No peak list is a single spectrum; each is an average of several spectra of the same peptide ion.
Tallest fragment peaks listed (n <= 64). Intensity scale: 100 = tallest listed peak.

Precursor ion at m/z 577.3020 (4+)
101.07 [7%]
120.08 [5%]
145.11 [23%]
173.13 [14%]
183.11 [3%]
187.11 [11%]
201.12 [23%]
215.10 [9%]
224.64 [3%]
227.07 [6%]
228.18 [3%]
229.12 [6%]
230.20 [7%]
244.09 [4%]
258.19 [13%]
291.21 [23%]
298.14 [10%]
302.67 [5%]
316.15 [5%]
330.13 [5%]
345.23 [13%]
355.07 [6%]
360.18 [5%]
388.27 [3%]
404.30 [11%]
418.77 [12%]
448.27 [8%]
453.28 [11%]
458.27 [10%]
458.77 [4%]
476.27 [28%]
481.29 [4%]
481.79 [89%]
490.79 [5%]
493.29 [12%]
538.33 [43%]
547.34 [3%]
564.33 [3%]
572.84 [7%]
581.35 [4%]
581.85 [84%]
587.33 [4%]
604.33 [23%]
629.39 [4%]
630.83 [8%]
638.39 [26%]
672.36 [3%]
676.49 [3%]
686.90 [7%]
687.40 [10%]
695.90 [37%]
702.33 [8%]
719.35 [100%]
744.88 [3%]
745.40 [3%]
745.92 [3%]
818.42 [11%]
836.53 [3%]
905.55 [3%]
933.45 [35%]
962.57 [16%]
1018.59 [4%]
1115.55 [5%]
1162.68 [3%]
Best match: [iTRAQ4plex]-ISMQDVDLSLGS[Phospho]C[Carbamidomethyl]K[iTRAQ4plex]LK[iTRAQ4plex], very strong, 99%
Modified residues: an iTRAQ 4-plex tag on the N-terminus, phosphorylation on S12, carbamidomethylation on C13, an iTRAQ 4-plex tag on K14 and an iTRAQ 4-plex tag on K16
Bond coverage: 12 of 15
What each peak is:
101.07 [7%] [imm. Q]
120.08 [5%] [unassigned]
145.11 [23%] [whole tag]
173.13 [14%] [internal LS-CO]
183.11 [3%] [internal LS-H2O]
187.11 [11%] [internal DV-CO]
201.12 [23%] [internal LS]
215.10 [9%] [internal DV]
224.64 [3%] [unassigned]
227.07 [6%] [unassigned]
228.18 [3%] [unassigned]
229.12 [6%] [internal DL]
230.20 [7%] [a1]
244.09 [4%] [internal QD]
258.19 [13%] [b1]
291.21 [23%] [y1]
298.14 [10%] [internal DLS-H2O]
302.67 [5%] [unassigned]
316.15 [5%] [internal DLS]
330.13 [5%] [internal DVD]
345.23 [13%] [b2]
355.07 [6%] [unassigned]
360.18 [5%] [unassigned]
388.27 [3%] [unassigned]
404.30 [11%] [y2]
418.77 [12%] [y4^2]
448.27 [8%] [a3]
453.28 [11%] [y5-H3PO4^2]
458.27 [10%] [unassigned]
458.77 [4%] [unassigned]
476.27 [28%] [b3]
481.29 [4%] [unassigned]
481.79 [89%] [y6-H3PO4^2]
490.79 [5%] [unassigned]
493.29 [12%] [unassigned]
538.33 [43%] [y7-H3PO4^2]
547.34 [3%] [unassigned]
564.33 [3%] [unassigned]
572.84 [7%] [unassigned]
581.35 [4%] [unassigned]
581.85 [84%] [y8-H3PO4^2]
587.33 [4%] [unassigned]
604.33 [23%] [b4]
629.39 [4%] [unassigned]
630.83 [8%] [y8^2]
638.39 [26%] [y9-H3PO4^2]
672.36 [3%] [unassigned]
676.49 [3%] [y3]
686.90 [7%] [unassigned]
687.40 [10%] [unassigned]
695.90 [37%] [y10-H3PO4^2]
702.33 [8%] [b5-NH3]
719.35 [100%] [b5]
744.88 [3%] [unassigned]
745.40 [3%] [unassigned]
745.92 [3%] [unassigned]
818.42 [11%] [b6]
836.53 [3%] [y4]
905.55 [3%] [y5-H3PO4]
933.45 [35%] [b7]
962.57 [16%] [y6-H3PO4]
1018.59 [4%] [unassigned]
1115.55 [5%] [b9-H2O]
1162.68 [3%] [y8-H3PO4]

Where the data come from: The specimen is from Mus musculus. Spectra were acquired by HCD fragmentation.